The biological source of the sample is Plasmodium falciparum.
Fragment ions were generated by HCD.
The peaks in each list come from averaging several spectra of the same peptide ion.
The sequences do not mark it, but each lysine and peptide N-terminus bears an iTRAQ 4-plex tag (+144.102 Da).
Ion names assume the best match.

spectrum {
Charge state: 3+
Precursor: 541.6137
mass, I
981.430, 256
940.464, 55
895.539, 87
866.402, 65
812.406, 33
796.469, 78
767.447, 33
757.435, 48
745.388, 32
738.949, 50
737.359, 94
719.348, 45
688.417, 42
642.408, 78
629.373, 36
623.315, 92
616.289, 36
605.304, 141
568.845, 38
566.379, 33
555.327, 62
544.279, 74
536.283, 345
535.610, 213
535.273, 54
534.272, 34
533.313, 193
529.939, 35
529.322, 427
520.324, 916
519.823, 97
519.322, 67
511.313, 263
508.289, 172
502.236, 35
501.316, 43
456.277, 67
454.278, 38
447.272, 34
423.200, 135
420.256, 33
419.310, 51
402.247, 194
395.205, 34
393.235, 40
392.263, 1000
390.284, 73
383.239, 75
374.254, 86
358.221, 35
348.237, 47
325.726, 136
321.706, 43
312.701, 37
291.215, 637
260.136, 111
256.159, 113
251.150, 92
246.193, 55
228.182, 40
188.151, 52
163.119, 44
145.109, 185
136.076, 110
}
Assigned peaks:
291.215: y1 +K
392.263: y2 +T
529.322: y3 +H
642.408: y4 +I
321.706: y4^2+
757.435: y5 +D
544.279: y8^2+ +SNE
260.136: b1 +D
423.200: b2 +Y
536.283: b3 +I
623.315: b4 +S
737.359: b5 +N
866.402: b6 +E
981.430: b7 +D
616.289: b9^2+ +IH
374.254: y2-18
511.313: y3-18
256.159: y3-18^2+
312.701: y4-18^2+
535.273: y8-18^2+
605.304: b4-18
719.348: b5-18
395.205: a2
508.289: a3
535.610: p-18^3+
251.150: internal IH
136.076: imm Y
145.109: whole tag
Suggested sequence: DYISNEDIHTK [99%]
Elemental formula: C65[13C]6H111N17[15N]2O24
Bond coverage: 10 of 10
Order not shown by the fragments: none